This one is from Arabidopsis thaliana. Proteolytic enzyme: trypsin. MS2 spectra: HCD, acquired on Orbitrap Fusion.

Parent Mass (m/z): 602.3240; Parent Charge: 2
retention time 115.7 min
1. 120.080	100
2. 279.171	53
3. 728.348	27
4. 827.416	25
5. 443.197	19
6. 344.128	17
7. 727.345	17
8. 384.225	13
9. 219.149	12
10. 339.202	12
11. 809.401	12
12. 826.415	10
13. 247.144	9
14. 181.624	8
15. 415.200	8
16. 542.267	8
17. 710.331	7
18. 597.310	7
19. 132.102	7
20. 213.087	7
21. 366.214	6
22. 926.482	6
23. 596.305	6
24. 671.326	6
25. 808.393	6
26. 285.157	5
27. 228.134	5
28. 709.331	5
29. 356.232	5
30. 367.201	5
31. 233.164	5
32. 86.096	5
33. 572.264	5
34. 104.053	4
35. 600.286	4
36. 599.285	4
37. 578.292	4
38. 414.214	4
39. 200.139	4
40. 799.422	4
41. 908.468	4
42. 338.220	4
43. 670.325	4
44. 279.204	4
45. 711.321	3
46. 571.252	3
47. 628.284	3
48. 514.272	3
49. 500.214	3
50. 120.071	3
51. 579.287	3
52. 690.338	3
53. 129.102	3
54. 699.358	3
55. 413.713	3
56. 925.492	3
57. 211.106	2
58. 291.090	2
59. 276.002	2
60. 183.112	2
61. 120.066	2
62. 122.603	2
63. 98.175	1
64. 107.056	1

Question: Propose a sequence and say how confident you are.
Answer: QVGVPDMVVFL
ID confidence: almost certain, 99%

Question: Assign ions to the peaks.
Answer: 120.08 is F immonium, 279.17 is y2+, 443.20 is int VPDM, 344.13 is int PDM, 727.35 is b7+, 384.23 is b4+, 219.15 is int VF-CO, 826.42 is b8+, 247.14 is int VF, 542.27 is int PDMVV, 132.10 is y1+, 213.09 is int PD, 366.21 is b4-H2O+, 596.31 is b6+, 285.16 is b3+, 228.13 is b2+, 709.33 is b7-H2O+, 356.23 is a4+, 367.20 is b4-NH3+, 86.10 is L/I immonium, 104.05 is M immonium, 578.29 is b6-H2O+, 200.14 is a2+, 925.49 is b9+, 211.11 is b2-NH3+